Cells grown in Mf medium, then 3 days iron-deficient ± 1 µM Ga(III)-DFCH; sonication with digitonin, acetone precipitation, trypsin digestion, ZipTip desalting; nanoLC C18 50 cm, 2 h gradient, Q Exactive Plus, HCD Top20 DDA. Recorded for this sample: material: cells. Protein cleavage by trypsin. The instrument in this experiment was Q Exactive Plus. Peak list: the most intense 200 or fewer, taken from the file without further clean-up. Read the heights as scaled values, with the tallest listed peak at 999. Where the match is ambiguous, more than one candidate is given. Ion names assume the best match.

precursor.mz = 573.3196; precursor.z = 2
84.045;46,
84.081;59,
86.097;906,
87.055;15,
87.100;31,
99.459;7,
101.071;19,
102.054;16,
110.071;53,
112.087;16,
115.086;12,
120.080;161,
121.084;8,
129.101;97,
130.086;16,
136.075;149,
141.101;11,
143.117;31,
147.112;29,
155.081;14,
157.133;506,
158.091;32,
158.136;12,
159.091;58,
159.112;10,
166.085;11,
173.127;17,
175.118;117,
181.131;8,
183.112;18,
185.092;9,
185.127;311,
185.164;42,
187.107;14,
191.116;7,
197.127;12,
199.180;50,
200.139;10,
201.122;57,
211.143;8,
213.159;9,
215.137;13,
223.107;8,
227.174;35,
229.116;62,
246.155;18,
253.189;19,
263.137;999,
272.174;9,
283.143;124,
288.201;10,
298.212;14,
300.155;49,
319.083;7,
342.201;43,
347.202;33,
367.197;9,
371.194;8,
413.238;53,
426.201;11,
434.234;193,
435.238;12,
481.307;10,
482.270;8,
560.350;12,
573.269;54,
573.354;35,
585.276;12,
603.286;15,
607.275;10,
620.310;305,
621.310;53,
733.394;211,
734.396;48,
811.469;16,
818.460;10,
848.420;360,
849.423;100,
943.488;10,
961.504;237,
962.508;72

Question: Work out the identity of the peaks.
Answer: 86.097: immonium L/I | 87.100: immonium L/I isotope | 112.087: immonium R-NH3 | 157.133: a2 | 158.091: y1-NH3 | 158.136: a2 isotope | 159.091: immonium W | 175.118: y1 | 185.127: b2 | 199.180: internal LL-CO | 201.122: internal LD-CO | 227.174: internal LL | 229.116: internal LD | 246.155: y2 | 298.212: b3 | 342.201: internal LLD | 347.202: y3 | 367.197: y6^2+ | 413.238: b4 | 434.234: y4 | 435.238: y4 isotope | 603.286: y5-NH3 | 620.310: y5 | 621.310: y5 isotope | 733.394: y6 | 734.396: y6 isotope | 848.420: y7 | 849.423: y7 isotope | 943.488: y8-H2O | 961.504: y8 | 962.508: y8 isotope

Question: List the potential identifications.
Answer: ALLDLWSTAR (secure)

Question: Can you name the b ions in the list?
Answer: b2, b3 and b4.